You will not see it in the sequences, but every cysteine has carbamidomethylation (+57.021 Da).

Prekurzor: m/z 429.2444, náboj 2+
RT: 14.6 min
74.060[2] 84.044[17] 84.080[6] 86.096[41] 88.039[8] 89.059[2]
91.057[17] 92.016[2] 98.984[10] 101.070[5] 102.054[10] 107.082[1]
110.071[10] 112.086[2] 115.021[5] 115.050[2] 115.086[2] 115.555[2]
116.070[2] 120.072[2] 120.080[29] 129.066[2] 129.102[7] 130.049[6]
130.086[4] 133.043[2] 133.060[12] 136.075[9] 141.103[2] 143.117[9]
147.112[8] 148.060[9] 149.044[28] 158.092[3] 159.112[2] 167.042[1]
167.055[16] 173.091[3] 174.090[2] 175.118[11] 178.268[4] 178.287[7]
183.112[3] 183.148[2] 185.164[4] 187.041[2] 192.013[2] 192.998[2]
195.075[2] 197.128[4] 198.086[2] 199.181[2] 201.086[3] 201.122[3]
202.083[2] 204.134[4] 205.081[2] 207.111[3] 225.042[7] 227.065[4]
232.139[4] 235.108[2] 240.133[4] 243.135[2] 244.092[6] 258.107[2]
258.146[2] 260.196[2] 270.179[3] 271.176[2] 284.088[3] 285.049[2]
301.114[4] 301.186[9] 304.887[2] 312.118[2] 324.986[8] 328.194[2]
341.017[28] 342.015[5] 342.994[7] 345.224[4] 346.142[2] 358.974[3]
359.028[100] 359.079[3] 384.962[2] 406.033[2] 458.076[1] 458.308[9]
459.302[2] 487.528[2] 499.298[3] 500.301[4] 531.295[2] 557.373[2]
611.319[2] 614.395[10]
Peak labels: 84.044 (imm Q-NH3), 86.096 (imm L/I), 88.039 (a1), 101.070 (imm Q), 112.086 (imm R-NH3), 158.092 (y1-NH3), 175.118 (y1), 227.065 (b2-NH3), 232.139 (y2), 244.092 (b2), 284.088 (b3-NH3), 301.114 (b3), 328.194 (y3-NH3), 345.224 (y3), 458.308 (y4), 557.373 (y5), 614.395 (y6)
Possible peptides:
* DQGVLLGR	85%
Modifications: none
Elemental formula: C36H64N12O12
Share of listed intensity explained: 22%
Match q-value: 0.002
From protein: Protein-glutamine gamma-glutamyltransferase 2 (TGM2, P21980)
Organism: Homo sapiens
Neutral mass: 856.474 Da
Specificity: one end was not made by the enzyme

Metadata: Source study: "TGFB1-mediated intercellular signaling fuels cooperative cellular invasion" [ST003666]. The sample material stems from Homo sapiens. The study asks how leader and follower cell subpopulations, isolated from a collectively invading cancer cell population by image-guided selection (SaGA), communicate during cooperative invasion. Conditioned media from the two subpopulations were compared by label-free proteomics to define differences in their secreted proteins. Digestion protease: trypsin. Mass spectrometer Thermo Orbitrap Fusion Lumos Tribrid, fragmentation HCD.